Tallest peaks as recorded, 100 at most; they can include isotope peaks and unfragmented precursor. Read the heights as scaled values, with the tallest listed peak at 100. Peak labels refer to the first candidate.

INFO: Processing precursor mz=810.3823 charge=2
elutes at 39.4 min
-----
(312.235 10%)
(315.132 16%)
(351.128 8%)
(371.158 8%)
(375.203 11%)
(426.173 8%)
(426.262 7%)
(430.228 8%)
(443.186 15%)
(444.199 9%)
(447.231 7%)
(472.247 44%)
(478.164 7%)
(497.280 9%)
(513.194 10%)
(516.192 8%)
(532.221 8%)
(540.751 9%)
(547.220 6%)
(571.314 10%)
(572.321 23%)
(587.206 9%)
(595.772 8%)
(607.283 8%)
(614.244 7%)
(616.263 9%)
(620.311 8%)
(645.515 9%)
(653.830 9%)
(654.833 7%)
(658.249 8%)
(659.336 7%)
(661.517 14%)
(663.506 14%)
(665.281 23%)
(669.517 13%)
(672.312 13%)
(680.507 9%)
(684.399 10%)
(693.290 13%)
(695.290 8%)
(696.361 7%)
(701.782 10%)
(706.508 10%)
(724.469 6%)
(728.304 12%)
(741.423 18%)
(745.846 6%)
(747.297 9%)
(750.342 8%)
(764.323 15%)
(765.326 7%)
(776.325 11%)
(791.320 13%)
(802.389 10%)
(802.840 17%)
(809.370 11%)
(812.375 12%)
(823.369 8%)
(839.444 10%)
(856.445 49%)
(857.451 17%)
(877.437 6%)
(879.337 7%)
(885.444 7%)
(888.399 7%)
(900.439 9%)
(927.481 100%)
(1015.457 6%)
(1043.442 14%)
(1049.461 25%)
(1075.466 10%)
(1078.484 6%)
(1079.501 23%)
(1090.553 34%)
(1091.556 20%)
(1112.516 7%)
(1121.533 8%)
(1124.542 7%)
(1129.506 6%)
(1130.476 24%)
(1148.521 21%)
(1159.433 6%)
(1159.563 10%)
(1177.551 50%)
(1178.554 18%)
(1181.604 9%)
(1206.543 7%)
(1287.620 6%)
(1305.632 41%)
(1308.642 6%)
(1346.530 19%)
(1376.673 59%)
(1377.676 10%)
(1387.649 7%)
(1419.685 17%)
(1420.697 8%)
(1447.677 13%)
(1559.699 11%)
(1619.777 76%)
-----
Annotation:
| m/z | ion |
|---|---|
| 375.20 | y3 |
| 472.25 | y4 |
| 571.31 | y5 |
| 684.40 | y6 |
| 741.42 | y7 |
| 856.45 | y8 |
| 927.48 | y9 |
| 1090.55 | y10 |
| 1305.63 | y12 |
| 1376.67 | y13 |
| 315.13 | b3 |
| 443.19 | b4 |
| 693.29 | b6 |
| 764.32 | b7 |
| 879.34 | b8 |
| 1049.46 | b10 |
| 1148.52 | b11 |
| 1159.56 | y11-H2O |
| 1287.62 | y12-H2O |
| 513.19 | b5-NH3 |
| 747.30 | b7-NH3 |
| 665.28 | a6 |
| 765.33 | b7 iso1 |
| 857.45 | y8 iso1 |
| 1091.56 | y10 iso1 |
| 1377.68 | y13 iso1 |
Top hit: NEAQSYAN(+0.98)GIVPEAR
Estimated confidence: 99%
Runners-up: nothing close
PTMs: deamidation on N8
Formula: C68H106N20O26
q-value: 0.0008
Neutral mass: 1618.750 Da

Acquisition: The proteins underwent trypsin digestion. MS/MS acquired on timsTOF Pro.